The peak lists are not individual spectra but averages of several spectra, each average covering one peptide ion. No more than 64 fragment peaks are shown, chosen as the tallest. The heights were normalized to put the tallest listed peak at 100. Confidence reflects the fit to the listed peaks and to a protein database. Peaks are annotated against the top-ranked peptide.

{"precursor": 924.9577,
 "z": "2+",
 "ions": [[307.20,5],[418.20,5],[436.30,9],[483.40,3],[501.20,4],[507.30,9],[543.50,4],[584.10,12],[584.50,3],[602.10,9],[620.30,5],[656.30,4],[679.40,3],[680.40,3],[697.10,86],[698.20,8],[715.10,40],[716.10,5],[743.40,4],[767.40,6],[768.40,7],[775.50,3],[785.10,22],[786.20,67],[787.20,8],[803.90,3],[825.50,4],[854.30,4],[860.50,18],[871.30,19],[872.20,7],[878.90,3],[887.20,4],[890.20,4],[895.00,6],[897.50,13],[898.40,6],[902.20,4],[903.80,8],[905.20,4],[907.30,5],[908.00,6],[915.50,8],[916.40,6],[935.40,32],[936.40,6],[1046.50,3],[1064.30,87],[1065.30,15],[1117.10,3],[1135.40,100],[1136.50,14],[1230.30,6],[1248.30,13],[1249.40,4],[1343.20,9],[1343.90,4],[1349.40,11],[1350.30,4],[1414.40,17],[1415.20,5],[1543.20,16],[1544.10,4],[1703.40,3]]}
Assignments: {"307.20": "y2", "436.30": "y3", "507.30": "y4", "620.30": "y5", "935.40": "y8", "1064.30": "y9", "1135.40": "y10", "1248.30": "y11", "1349.40": "y12", "775.50": "y14++", "803.90": "y15++", "860.50": "y16++", "785.10": "b8", "418.20": "y3-H2O", "602.10": "y5-H2O", "1046.50": "y9-H2O", "584.10": "b6-NH3", "936.40": "y8 M+1", "1065.30": "y9 M+1", "1136.50": "y10 M+1", "1249.40": "y11 M+1", "1350.30": "y12 M+1"}
Proposed sequence: [Acetyl]-SLGSLTIAEPAM[Oxidation]IAEC[Carbamidomethyl]K (prob. 99%)
Elemental formula: C78H133N19O28S2
Theoretical neutral mass: 1847.9009 Da
Matched intensity: 47%
Bond coverage: 12 of 16
Stretches of unproven order: S4-L5, P10-M12, C16-K17

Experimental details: Organism: Homo sapiens. Fragmentation | CID. Low-resolution MS/MS; allow 0.5 m/z on fragment masses.